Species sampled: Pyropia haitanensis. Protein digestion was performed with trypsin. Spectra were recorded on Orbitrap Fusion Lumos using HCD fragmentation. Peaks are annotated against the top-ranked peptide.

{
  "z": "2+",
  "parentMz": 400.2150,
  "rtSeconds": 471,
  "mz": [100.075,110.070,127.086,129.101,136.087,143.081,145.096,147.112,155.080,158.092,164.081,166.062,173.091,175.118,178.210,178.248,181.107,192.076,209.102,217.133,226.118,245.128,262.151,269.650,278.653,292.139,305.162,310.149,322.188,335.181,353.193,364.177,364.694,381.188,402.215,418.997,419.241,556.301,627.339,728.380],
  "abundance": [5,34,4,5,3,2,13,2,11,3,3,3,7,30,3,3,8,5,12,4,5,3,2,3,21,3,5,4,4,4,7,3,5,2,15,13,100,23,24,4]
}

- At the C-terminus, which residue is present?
  Residue: arginine (R).

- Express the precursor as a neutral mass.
  The m/z less the proton mass (1.00728), all multiplied by 2, is 798.415 Da.

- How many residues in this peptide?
  Number of residues: 7.

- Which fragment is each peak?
  y3 = 419.241, immonium H = 110.070, y1 = 175.118, y5 = 627.339, y4 = 556.301, y4^2 = 278.653, y3-NH3 = 402.215, a2 = 145.096, int(AH) = 209.102, b2-H2O = 155.080, int(AH-CO) = 181.107, a4 = 353.193, b2 = 173.091, y6^2 = 364.694, y2-NH3 = 305.162, b3-H2O = 226.118, int(PF-CO) = 217.133, int(TAH) = 310.149, y6 = 728.380, y2 = 322.188, int(PF) = 245.128, y1-NH3 = 158.092, int(TAH-H2O) = 292.139, b4 = 381.188

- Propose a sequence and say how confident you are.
  ATAHPFR 99%

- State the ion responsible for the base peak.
  m/z 419.241 is identified as y3, representing the last 3 residues (PFR), charge 1+.

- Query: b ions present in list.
  b2 and b4.

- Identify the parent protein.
  Uncharacterized protein (I4F81_012801, A0ACC3CK76, Pyropia yezoensis), residues 461 to 467.

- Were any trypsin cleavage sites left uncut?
  Zero missed sites.